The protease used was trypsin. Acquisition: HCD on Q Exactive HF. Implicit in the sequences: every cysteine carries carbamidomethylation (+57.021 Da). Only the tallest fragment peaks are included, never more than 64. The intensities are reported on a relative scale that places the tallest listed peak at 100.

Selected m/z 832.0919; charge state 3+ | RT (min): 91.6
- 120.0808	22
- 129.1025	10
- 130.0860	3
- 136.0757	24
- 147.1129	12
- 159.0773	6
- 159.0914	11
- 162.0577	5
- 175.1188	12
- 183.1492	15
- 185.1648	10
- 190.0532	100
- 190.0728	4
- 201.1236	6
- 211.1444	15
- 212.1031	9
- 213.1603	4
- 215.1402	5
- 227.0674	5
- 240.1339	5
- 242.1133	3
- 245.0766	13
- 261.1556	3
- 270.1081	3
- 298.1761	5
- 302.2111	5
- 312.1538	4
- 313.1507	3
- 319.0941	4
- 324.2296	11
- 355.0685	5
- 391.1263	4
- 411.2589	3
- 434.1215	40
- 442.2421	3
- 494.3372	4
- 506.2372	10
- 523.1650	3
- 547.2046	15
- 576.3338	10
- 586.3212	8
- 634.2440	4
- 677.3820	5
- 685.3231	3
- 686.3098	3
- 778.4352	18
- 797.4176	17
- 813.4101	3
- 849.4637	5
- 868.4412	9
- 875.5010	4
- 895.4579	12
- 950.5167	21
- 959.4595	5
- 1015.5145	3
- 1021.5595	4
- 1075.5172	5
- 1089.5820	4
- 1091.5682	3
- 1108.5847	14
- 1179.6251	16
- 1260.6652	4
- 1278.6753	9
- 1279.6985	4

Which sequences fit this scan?
[Acetyl]-M[Oxidation]EDLSTASPILVASATATTGTATVK
Estimated confidence: secure

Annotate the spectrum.
b1	190.0532
b3	434.1215
y10	950.5167
y8	778.4352
y13	1179.6251
b4	547.2046
internal-PI-CO	183.1492
internal-PI	211.1444
y12	1108.5847
internal-ED	245.0766
y1	147.1129
internal-PIL	324.2296
internal-LV-CO	185.1648
y6	576.3338
y1-H2O	129.1025
y14	1278.6753
internal-AS	159.0773
y4-NH3++	201.1236
internal-SPI	298.1761
a1	162.0577
y7	677.3820
internal-ED-H2O	227.0674
y9	849.4637
y14-H2O	1260.6652
b2	319.0941
b5	634.2440
internal-LV	213.1603
y11	1021.5595
internal-PILVA	494.3372
internal-SPIL	411.2589
y12-NH3	1091.5682
y1-NH3	130.0860

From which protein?
NmrA-like domain-containing protein (PTTT1_LOCUS7629, A0A8J9S3J2), residues 1 to 25.